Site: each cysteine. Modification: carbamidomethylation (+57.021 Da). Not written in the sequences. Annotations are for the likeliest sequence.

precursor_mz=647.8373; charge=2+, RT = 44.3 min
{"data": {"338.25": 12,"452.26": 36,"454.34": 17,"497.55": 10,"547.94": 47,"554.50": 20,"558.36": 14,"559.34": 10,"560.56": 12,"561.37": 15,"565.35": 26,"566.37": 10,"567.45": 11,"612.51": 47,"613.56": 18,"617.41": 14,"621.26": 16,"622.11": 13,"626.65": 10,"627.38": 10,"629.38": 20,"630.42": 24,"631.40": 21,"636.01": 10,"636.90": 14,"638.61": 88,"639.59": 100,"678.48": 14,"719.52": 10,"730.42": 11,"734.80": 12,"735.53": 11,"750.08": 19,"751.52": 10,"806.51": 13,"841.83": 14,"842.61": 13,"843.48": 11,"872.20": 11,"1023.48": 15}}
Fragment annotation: 338.25 = y2, 452.26 = y3, 547.94 = y9(2+), 565.35 = y4, 566.37 = y4 isotope, 617.41 = b6, 638.61 = parent-H2O(2+), 678.48 = y5, 730.42 = b7, 806.51 = y6, 1023.48 = y8
Peptide matches:
* SLAGCQIINYR, 99%
Formula: C55H91N17O17S | Theoretical neutral mass: 1293.6500 Da | Precursor mass error: +7.8 ppm | Explained intensity: 35% | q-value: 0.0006 | Taxon: Homo sapiens | Specificity: one end was not made by the enzyme | Residues the ladder does not order: S1-L2, G4-C5, Y10-R11

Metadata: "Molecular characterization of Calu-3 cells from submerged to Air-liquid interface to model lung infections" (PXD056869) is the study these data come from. The sample analysed here came from Homo sapiens. Recorded for this sample: strain: Calu-3; material: lung epithelial cells. Peptides were generated by digestion with trypsin. Data were collected with CID fragmentation on LTQ Orbitrap Velos. The fragment scans are low resolution (about ±0.5 m/z).